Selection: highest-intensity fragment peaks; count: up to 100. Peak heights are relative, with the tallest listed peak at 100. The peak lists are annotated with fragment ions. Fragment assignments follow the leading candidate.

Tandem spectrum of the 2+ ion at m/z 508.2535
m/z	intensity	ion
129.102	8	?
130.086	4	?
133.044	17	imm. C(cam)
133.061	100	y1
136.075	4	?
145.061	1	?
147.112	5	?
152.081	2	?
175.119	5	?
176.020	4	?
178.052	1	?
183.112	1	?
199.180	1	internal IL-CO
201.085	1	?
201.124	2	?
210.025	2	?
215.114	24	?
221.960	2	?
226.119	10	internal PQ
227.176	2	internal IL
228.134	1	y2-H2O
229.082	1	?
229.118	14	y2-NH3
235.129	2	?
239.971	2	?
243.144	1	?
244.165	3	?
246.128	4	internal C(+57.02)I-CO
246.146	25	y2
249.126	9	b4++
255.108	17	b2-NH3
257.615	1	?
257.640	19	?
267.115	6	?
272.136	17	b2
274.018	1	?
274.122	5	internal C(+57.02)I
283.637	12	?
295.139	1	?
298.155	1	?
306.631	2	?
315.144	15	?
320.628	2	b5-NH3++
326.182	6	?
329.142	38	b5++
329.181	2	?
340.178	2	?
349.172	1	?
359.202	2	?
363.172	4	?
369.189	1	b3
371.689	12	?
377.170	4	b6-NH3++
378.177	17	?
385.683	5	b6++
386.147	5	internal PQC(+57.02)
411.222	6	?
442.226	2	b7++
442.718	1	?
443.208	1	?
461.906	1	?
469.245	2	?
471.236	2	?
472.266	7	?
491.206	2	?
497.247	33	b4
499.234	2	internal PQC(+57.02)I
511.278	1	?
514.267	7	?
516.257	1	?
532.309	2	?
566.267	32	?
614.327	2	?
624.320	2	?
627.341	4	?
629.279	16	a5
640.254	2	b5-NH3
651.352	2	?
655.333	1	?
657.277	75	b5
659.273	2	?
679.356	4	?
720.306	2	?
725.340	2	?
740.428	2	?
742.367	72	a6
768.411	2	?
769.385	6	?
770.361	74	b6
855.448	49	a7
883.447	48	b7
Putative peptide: DRPQC(+57.02)ILN
Estimated probability: 98%
Chemical formula: C41H70N14O14S | Theoretical neutral mass: 1014.4917 Da | Mass error: +0.8 ppm | Backbone bonds with an ion: 6 of 7 | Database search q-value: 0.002 | Specificity: one end was not made by the enzyme

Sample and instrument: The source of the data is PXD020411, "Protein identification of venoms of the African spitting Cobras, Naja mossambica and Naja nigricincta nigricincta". Species in the dataset: Naja mossambica and Naja nigricincta nigricincta. Sample details: material: venom; extract: unstained SDS-PAGE, in-gel trypsin digestion; method: DDA re-run with precursor exclusion list. The enzyme used for digestion was trypsin.